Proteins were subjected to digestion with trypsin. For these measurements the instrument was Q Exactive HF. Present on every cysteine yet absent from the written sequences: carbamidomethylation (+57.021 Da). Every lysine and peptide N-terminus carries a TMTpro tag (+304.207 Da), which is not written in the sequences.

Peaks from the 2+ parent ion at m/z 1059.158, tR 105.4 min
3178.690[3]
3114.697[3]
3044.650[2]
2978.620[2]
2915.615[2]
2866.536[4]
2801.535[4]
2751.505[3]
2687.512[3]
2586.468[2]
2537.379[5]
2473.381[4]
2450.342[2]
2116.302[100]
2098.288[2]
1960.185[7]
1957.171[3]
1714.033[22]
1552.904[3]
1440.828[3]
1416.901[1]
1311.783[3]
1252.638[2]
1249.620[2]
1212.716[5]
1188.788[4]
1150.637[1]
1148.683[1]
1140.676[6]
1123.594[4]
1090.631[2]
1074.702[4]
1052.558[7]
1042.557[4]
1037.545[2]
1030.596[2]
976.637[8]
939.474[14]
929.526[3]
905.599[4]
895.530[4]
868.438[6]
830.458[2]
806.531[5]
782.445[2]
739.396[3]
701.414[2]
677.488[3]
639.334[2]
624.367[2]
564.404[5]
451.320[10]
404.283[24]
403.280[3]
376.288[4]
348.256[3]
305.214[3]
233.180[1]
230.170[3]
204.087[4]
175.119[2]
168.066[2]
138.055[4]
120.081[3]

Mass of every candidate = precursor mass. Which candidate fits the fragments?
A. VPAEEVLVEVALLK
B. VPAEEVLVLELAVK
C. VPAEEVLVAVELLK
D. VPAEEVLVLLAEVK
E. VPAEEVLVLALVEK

Choice C, VPAEEVLVAVELLK. Counting the matched b and y ions gives 12 for A, 9 for B, 16 for C, 9 for D and 9 for E.

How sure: 99%
Annotated peaks: 451.320 -> y1; 564.404 -> y2; 677.488 -> y3; 806.531 -> y4; 905.599 -> y5; 976.637 -> y6; 1188.788 -> y8; 1416.901 -> y10; 1714.033 -> y13; 404.283 -> b1; 701.414 -> b4; 830.458 -> b5; 929.526 -> b6; 1212.716 -> b9; 1311.783 -> b10; 1440.828 -> b11; 376.288 -> a1; 639.334 -> int. PAEEVL; 305.214 -> intact tag